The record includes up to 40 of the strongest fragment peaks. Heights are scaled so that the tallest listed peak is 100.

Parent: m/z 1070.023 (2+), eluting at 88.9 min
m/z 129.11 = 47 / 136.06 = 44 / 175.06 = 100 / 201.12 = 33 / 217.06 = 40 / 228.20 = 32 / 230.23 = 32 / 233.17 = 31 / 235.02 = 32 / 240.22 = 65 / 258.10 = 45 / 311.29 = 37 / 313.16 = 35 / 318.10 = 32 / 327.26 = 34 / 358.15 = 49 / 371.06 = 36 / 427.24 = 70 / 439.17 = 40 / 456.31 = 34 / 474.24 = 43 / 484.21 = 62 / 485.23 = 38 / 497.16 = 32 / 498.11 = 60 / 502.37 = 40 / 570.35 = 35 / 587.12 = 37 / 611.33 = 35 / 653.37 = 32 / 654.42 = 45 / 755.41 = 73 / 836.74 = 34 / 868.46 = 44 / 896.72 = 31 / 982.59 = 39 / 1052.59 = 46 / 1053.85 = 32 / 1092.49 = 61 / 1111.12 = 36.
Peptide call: GSIEDIPMEDAILTGVAHDR
Posterior probability: 0.90
Mods: none
Elemental formula: C90H147N25O33S
Calculated mass: 2138.0314 Da
Matched intensity: 36%
Backbone bonds with an ion: 8 of 19
From protein: Aspartokinase (ask, I7GFK4)
Residues: 243-262
Order not fixed by the main ion series: G1-I3, E4-D10, A11-I12, G15-V16, H18-D19
Labelled peaks: {"y1": 175.06, "a3": 230.23, "b3": 258.10, "y3": 427.24, "a5": 474.24, "b5-H2O": 484.21, "y4": 498.11, "y6": 654.42, "y7": 755.41, "y8": 868.46, "y10": 1052.59}

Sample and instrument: Sampled organism(s): Mycolicibacterium smegmatis. Sample details: material: whole cells; medium: Middlebrook 7H9; time: mid-exponential phase (OD600 0.8); genotype: nagA deletion mutant. Protease used: trypsin. Source instrument: Orbitrap Fusion. The fragment scans are low resolution (about ±0.5 m/z).